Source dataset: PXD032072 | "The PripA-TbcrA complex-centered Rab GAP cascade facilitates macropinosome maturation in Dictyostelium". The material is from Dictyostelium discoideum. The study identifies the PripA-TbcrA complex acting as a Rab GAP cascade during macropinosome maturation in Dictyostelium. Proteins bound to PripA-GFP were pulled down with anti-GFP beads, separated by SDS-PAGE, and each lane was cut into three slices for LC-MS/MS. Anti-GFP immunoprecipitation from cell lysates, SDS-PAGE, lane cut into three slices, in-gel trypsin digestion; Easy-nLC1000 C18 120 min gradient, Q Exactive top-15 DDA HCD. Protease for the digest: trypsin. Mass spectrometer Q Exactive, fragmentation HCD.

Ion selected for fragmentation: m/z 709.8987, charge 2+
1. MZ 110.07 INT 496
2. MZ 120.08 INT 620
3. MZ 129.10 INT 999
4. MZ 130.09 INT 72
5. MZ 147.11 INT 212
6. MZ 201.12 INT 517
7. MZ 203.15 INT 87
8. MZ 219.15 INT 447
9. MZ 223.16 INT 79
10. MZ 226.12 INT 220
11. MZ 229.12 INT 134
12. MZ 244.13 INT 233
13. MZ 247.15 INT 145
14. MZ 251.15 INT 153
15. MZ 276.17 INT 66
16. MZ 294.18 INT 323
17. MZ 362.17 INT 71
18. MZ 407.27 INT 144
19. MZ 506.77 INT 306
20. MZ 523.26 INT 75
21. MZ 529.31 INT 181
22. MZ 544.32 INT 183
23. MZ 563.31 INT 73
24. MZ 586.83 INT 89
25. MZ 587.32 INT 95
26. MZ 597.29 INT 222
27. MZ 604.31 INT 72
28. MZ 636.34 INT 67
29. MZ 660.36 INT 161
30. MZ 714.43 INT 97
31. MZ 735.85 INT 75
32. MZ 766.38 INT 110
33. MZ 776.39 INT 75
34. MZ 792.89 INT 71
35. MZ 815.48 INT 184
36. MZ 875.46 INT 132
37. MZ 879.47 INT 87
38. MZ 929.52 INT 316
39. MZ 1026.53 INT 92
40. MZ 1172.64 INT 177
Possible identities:
1) VFDKNTAVHLFK, very strong
Mods: none
Calculated monoisotopic mass: 1417.7718 Da
Precursor mass error: +7.8 ppm
Matched intensity: 78%
Taxon: Dictyostelium discoideum
Residues the ladder does not order: none
Fragment ions:
- 147.11: y1
- 294.18: y2
- 407.27: y3
- 544.32: y4
- 714.43: y6
- 815.48: y7
- 929.52: y8
- 529.31: y9^2+
- 1172.64: y10
- 586.83: y10^2+
- 660.36: y11^2+
- 247.15: b2
- 362.17: b3
- 604.31: b5
- 776.39: b7
- 875.46: b8
- 506.77: b9^2+
- 563.31: b10^2+
- 129.10: y1-H2O
- 130.09: y1-NH3
- 276.17: y2-H2O
- 219.15: a2
- 223.16: HL-CO internal
- 244.13: DK internal
- 251.15: HL internal
- 110.07: Imm-H
- 120.08: Imm-F
- 587.32: y10^2+ isotope